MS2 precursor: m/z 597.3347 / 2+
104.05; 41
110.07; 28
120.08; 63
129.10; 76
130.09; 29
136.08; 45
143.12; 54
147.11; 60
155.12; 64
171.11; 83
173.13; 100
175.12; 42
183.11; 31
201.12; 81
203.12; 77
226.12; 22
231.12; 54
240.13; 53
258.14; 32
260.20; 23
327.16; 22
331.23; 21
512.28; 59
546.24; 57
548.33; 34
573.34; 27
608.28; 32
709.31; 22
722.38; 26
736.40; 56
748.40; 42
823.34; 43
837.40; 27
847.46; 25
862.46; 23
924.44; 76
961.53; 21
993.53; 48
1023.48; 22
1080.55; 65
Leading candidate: LSGSLYNQALK (very likely)
Modified residues: none
Molecular formula: C53H88N14O17
Error: +8.1 ppm
Matched intensity: 43%
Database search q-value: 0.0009
Observed mass: 1192.655 Da
Stretches of unproven order: S4-L5, N7-Q8
Annotated peaks:
104.05; 41 [none]
110.07; 28 [none]
120.08; 63 [none]
129.10; 76 [y1-H2O+]
130.09; 29 [y1-NH3+]
136.08; 45 [imm Y]
143.12; 54 [none]
147.11; 60 [y1+]
155.12; 64 [none]
171.11; 83 [none]
173.13; 100 [a2+]
175.12; 42 [none]
183.11; 31 [b2-H2O+]
201.12; 81 [b2+]
203.12; 77 [none]
226.12; 22 [none]
231.12; 54 [none]
240.13; 53 [b3-H2O+]
258.14; 32 [b3+]
260.20; 23 [y2+]
327.16; 22 [b4-H2O+]
331.23; 21 [y3+]
512.28; 59 [none]
546.24; 57 [none]
548.33; 34 [none]
573.34; 27 [y5+]
608.28; 32 [none]
709.31; 22 [none]
722.38; 26 [none]
736.40; 56 [y6+]
748.40; 42 [none]
823.34; 43 [none]
837.40; 27 [none]
847.46; 25 [none]
862.46; 23 [none]
924.44; 76 [none]
961.53; 21 [none]
993.53; 48 [y9+]
1023.48; 22 [none]
1080.55; 65 [y10+]

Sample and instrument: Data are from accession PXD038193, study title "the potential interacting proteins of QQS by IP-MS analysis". Biological source: Arabidopsis thaliana. Recorded for this sample: material: anthers; time: flower stage 12-15; genotype: QQS overexpression (35S:QQS-Flag); extract: anti-FLAG immunoprecipitation. Protein cleavage by trypsin. Run on LTQ, fragmented with HCD.